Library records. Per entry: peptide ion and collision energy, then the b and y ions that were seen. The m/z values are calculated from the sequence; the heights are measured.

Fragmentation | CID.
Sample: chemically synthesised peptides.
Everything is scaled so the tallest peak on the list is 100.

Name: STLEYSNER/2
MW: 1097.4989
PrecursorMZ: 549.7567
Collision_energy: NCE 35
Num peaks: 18
175.1190 2 y1
189.0870 8 b2
302.1711 4 b3
304.1616 6 y2
334.6536 1 y5^2+
399.1748 1 y6^2+
418.2045 15 y3
431.2137 38 b4
455.7169 76 y7^2+
505.2365 55 y4
506.2407 10 y8^2+
594.2770 18 b5
668.2998 100 y5
681.3090 7 b6
795.3519 3 b7
797.3424 64 y6
910.4265 45 y7
924.3945 2 b8

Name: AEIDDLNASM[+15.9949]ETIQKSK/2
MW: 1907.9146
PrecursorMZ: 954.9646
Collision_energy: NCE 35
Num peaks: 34
314.1711 1 b3
362.2398 10 y3
429.1980 7 b4
490.2984 14 y4
534.2737 6 y9^2+
544.2249 24 b5
603.3824 13 y5
626.8137 19 y11^2+
657.3090 8 b6
683.3558 53 y12^2+
704.4301 23 y6
740.8692 79 y13^2+
771.3519 11 b7
798.3827 34 y14^2+
833.4727 16 y7
838.3958 11 b15^2+
842.3890 22 b8
854.9247 100 y15^2+
881.9118 15 b16^2+
919.4460 12 y16^2+
980.5081 16 y8
1067.5402 77 y9
1076.4564 1 b10
1138.5773 43 y10
1205.4990 9 b11
1252.6201 66 y11
1306.5468 6 b12
1365.7042 37 y12
1419.6309 12 b13
1480.7312 7 y13
1547.6893 10 b14
1595.7582 6 y14
1675.7843 14 b15
1762.8164 2 b16

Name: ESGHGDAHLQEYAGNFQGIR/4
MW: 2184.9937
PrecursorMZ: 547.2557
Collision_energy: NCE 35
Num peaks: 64
173.1159 1 y3^2+
175.1190 4 y1
206.0848 1 b4^2+
217.0819 1 b2
237.1452 3 y4^2+
264.4404 1 b8^3+
274.1034 2 b3
288.2030 5 y2
292.1090 1 b6^2+
302.1351 3 b9^3+
310.6794 18 y5^2+
327.6275 1 b7^2+
345.2245 66 y3
367.7008 4 y6^2+
387.8355 2 b11^3+
396.1570 4 b8^2+
396.2116 4 y7^2+
411.1623 1 b4
431.7301 2 y8^2+
442.1899 3 b12^3+
452.6990 1 b9^2+
465.8690 7 b13^3+
473.2831 36 y4
484.8761 4 b14^3+
511.5917 2 y13^3+
513.2618 1 y9^2+
516.7283 3 b10^2+
522.8904 9 b15^3+
535.2707 8 y14^3+
571.9133 78 b16^3+
577.7831 4 y10^2+
581.2496 7 b11^2+
583.2107 5 b6
614.5994 7 b17^3+
620.3515 13 y5
633.6066 5 b18^3+
638.3065 1 y17^3+
641.8124 2 y11^2+
654.2478 7 b7
657.3137 2 y18^3+
662.7812 13 b12^2+
671.3013 7 b19^3+
686.3243 1 y19^3+
698.2998 44 b13^2+
698.3544 44 y12^2+
726.8105 25 b14^2+
734.3944 3 y6
783.8320 100 b15^2+
791.3067 2 b8
791.4158 2 y7
802.4024 1 y14^2+
857.3662 12 b16^2+
859.9159 1 y15^2+
862.4530 1 y8
888.4266 1 y16^2+
904.3907 1 b9
921.3955 1 b17^2+
949.9062 3 b18^2+
956.9561 1 y17^2+
985.4668 1 y18^2+
1025.5164 1 y9
1032.4493 1 b10
1154.5588 1 y10
1161.4919 1 b11

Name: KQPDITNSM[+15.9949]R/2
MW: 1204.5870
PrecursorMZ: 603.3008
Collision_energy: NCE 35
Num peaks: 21
175.1190 1 y1
257.1608 7 b2
291.6659 1 b5^2+
322.1544 1 y2
342.1898 1 b6^2+
354.2136 1 b3
369.1842 1 y6^2+
409.1864 11 y3
426.6976 1 y7^2+
469.2405 3 b4
475.2240 4 y8^2+
516.2449 2 b9^2+
523.2293 8 y4
539.2533 22 y9^2+
624.2770 15 y5
683.3723 1 b6
737.3610 9 y6
797.4152 2 b7
852.3880 2 y7
949.4407 100 y8
1077.4994 4 y9

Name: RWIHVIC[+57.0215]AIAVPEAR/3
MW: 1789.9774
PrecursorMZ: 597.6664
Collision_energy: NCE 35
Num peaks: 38
172.0975 1 b2^2+
175.1190 8 y1
188.1030 1 y3^2+
236.6293 2 y4^2+
246.1561 10 y2
286.1635 4 y5^2+
297.1690 5 b4^2+
343.1877 2 b2
346.7032 15 b5^2+
375.1987 5 y3
378.2242 1 y7^2+
403.2452 12 b6^2+
456.2718 6 b3
472.2514 45 y4
483.2605 38 b7^2+
493.7580 13 y9^2+
518.7791 63 b8^2+
550.3000 18 y10^2+
571.3198 46 y5
575.3211 100 b9^2+
593.3307 5 b4
610.8397 43 b10^2+
642.3569 48 y6
660.3739 39 b11^2+
668.3637 6 y12^2+
692.3991 33 b5
755.4410 25 y7
773.4216 23 b13^2+
805.4832 18 b6
826.4781 20 y8
965.5138 2 b7
986.5088 13 y9
1036.5509 5 b8
1099.5929 5 y10
1149.6350 1 b9
1220.6721 1 b10
1319.7405 1 b11
1335.7202 1 y12

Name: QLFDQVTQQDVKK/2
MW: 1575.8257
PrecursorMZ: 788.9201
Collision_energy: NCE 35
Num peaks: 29
242.1499 5 b2
275.2078 8 y2
373.2138 6 y6^2+
374.2762 24 y3
389.2183 10 b3
423.7376 3 y7^2+
473.2718 17 y8^2+
489.3031 27 y4
504.2453 25 b4
537.3011 47 y9^2+
594.8146 22 y10^2+
617.3617 17 y5
632.3038 10 b5
668.3488 65 y11^2+
715.8674 26 b12^2+
731.3723 14 b6
745.4203 54 y6
832.4199 6 b7
846.4680 100 y7
945.5364 26 y8
960.4785 5 b8
1073.5950 53 y9
1088.5371 7 b9
1188.6219 27 y10
1203.5641 17 b10
1302.6324 17 b11
1335.6903 29 y11
1430.7274 8 b12
1448.7744 2 y12